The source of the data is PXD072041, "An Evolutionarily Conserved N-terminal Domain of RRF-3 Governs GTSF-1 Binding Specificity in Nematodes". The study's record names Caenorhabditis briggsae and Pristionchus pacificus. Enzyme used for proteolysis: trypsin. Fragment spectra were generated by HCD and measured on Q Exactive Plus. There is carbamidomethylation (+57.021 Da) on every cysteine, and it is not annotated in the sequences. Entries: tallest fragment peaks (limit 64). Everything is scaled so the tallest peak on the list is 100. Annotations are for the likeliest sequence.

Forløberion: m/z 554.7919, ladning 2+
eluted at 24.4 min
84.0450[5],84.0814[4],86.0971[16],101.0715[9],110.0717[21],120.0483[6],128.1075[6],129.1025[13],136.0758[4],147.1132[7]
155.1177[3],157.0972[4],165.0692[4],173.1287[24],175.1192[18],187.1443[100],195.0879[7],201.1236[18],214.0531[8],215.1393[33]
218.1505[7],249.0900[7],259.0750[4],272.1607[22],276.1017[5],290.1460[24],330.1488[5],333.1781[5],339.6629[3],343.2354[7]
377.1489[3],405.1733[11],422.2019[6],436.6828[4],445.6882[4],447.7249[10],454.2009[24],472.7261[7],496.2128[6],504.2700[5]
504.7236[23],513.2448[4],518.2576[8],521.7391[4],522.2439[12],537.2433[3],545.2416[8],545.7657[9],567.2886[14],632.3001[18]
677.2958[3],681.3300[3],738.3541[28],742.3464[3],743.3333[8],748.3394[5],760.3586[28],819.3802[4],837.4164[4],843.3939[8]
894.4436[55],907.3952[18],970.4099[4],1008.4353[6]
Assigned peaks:
147.1132: y1 +K
218.1505: y2 +A
333.1781: y3 +D
567.2886: y5 +PH
681.3300: y6 +N
738.3541: y7 +G
837.4164: y8 +V
894.4436: y9 +G
447.7249: y9++
504.2700: y10++ +L
215.1393: b2 +TL
272.1607: b3 +G
129.1025: y1-H2O
201.1236: y2-NH3
187.1443: a2
157.0972: int GV
84.0814: Imm-K-NH3
86.0971: Imm-L/I
110.0717: Imm-H
Putative peptide: TLGVGNPHDAK
Match confidence: almost certain
Not ruled out: none found
Modified residues: none; Monoisotopic mass: 1107.5673 Da; Matched intensity: 49%; Backbone bonds with an ion: 9 of 10; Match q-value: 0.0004; Source protein: Branched-chain-amino-acid aminotransferase (WBGene00109249, A0A2A6BJN8); Residues: 212-222; Species: Pristionchus pacificus; Order taken from the database: P7-H8